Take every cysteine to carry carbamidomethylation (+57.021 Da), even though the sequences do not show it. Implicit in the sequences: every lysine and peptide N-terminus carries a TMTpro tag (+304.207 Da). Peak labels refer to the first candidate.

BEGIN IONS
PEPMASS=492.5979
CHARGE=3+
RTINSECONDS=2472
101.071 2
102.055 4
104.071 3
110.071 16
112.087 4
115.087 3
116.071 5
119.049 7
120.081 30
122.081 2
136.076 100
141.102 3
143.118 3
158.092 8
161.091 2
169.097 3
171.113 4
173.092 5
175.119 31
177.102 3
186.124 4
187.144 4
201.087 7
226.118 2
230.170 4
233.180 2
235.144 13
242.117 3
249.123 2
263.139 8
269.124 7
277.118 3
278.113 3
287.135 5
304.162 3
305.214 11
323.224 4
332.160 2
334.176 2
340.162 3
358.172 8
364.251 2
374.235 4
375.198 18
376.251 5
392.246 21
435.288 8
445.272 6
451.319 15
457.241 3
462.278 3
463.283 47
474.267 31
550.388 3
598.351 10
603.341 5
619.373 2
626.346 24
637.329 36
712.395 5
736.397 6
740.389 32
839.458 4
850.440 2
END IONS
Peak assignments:
* 175.119 = y_1+
* 304.162 = y_2+
* 375.198 = y_3+
* 474.267 = y_4+
* 637.329 = y_5+
* 736.397 = y_6+
* 850.440 = y_7+
* 392.246 = b_1+
* 463.283 = b_2+
* 626.346 = b_3+
* 740.389 = b_4+
* 839.458 = b_5+
* 158.092 = y_1-NH3+
* 287.135 = y_2-NH3+
* 358.172 = y_3-NH3+
* 457.241 = y_4-NH3+
* 445.272 = b_2-H2O+
* 364.251 = a_1+
* 435.288 = a_2+
* 598.351 = a_3+
* 712.395 = a_4+
* 143.118 = internal-VA-CO
* 171.113 = internal-VA
* 173.092 = internal-AE-CO
* 201.087 = internal-AE
* 235.144 = internal-VY-CO
* 263.139 = internal-VY
* 278.113 = internal-YN
* 334.176 = internal-YVA
* 102.055 = immonium E
* 112.087 = immonium R-NH3
* 136.076 = immonium Y
* 305.214 = tag ion
Sequence: SAYNVYVAER (prob. 0.99)
PTMs: only the fixed ones | Molecular formula: C60[13C]7H103N15[15N]2O20 | Calculated mass: 1474.7741 Da | Intensity explained: 75% | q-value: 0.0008 | Source protein: Transcription factor A, mitochondrial (TFAM, Q00059) | Residues: 160-169

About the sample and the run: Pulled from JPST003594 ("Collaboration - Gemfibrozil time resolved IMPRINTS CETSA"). Organism(s): Homo sapiens. Experimental condition: strain: PC3; fraction: 7. Digested with trypsin. Spectra were recorded on Q Exactive using HCD fragmentation.